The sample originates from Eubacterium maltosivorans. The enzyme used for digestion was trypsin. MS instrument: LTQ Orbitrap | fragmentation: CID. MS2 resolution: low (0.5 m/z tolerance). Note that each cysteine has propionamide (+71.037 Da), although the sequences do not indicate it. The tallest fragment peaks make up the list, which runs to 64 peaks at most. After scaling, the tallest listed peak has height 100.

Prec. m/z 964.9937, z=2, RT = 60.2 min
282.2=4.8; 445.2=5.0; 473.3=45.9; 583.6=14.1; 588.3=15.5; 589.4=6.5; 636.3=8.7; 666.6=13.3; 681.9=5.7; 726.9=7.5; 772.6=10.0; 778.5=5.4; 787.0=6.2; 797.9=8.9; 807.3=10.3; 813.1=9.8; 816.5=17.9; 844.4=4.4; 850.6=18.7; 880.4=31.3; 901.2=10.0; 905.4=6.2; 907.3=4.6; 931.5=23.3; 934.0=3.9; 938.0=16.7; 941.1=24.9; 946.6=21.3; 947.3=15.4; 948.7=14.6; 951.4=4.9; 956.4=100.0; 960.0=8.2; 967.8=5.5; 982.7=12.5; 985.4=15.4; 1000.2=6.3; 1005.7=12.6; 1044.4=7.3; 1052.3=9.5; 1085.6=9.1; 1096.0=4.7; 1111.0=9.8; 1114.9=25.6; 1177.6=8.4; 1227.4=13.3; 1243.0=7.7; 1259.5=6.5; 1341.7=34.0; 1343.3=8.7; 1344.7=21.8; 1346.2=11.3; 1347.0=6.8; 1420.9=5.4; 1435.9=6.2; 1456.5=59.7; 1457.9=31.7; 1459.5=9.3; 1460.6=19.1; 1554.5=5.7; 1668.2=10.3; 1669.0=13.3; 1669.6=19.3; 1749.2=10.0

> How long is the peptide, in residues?
It has 17 residues.

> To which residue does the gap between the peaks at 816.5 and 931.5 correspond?
Gap: 115.0 | Match: aspartate (D) | Residue mass: 115.0

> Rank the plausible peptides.
IVEKINSTLDEVDPDNK - very strong

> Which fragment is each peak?
473.3: y4
583.6: b5
588.3: y5
589.4: y5 iso1
816.5: y7
931.5: y8
956.4: parent-H2O++
1341.7: b12
1669.0: b15

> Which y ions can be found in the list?
y4, y5, y7 and y8.

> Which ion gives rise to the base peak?
At m/z 956.4 the ion is parent-H2O++, which denotes the whole peptide after loss of water.

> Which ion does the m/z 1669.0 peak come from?
m/z 1669.0 corresponds to b15, i.e. the first 15 residues (IVEKINSTLDEVDPD), charge 1+.